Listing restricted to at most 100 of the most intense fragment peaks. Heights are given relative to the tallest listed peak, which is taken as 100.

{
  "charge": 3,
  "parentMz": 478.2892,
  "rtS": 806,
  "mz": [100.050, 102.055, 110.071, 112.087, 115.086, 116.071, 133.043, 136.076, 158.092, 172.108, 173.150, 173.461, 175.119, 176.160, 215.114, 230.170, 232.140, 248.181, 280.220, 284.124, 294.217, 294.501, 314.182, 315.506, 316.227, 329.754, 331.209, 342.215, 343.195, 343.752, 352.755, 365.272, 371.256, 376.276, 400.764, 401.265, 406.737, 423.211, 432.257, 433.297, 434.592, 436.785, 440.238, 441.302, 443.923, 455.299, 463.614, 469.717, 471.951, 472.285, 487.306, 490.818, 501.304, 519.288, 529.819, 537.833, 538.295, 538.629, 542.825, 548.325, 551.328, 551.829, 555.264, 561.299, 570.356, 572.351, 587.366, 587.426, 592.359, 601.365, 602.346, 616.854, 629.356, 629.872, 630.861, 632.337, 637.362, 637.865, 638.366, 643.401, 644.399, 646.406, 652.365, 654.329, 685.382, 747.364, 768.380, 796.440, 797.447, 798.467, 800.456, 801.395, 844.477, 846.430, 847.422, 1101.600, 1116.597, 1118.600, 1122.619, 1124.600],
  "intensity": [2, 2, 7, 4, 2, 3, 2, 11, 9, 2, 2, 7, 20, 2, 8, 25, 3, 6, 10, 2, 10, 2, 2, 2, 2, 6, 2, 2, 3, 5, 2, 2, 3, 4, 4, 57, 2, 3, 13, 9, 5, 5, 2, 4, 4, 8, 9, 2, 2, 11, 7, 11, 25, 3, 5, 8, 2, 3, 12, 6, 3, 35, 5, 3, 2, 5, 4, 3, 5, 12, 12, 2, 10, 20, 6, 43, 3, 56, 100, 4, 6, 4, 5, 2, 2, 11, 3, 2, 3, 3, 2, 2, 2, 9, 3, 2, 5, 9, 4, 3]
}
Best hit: [TMT6plex]-K[TMT6plex]VDAETVGR (99%)
PTMs: a TMT 6/10/11-plex tag on the N-terminus and a TMT 6/10/11-plex tag on K1; Chemical formula: C56[13C]8H111N15[15N]2O19; Monoisotopic mass: 1431.8451 Da; Error: +0.5 ppm; Matched intensity: 44%; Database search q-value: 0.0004; From protein: Uridine 5'-monophosphate synthase (UMPS, P11172); Species: Homo sapiens
Assignments:
| m/z | ion |
|---|---|
| 102.055 | immonium E |
| 112.087 | immonium R-NH3 |
| 158.092 | y1-NH3 |
| 175.119 | y1 |
| 215.114 | y2-NH3 |
| 230.170 | tag ion |
| 232.140 | y2 |
| 294.217 | b1^2 |
| 314.182 | y3-NH3 |
| 331.209 | y3 |
| 343.752 | b2^2 |
| 401.265 | b3^2 |
| 432.257 | y4 |
| 436.785 | b4^2 |
| 472.285 | parent-H2O^3 |
| 501.304 | b5^2 |
| 542.825 | b6-H2O^2 |
| 551.829 | b6^2 |
| 561.299 | y5 |
| 587.426 | b1 |
| 592.359 | b7-H2O^2 |
| 601.365 | b7^2 |
| 629.872 | b8^2 |
| 632.337 | y6 |
| 747.364 | y7 |
| 846.430 | y8 |

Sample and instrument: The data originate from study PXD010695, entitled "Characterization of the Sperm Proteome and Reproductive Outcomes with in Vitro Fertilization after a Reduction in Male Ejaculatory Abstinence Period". The sample material stems from Homo sapiens. The sample: material: sperm from semen; clinical group: normal. The proteins had been digested by trypsin. Peptides were fragmented with HCD and the spectra were recorded on Orbitrap Fusion.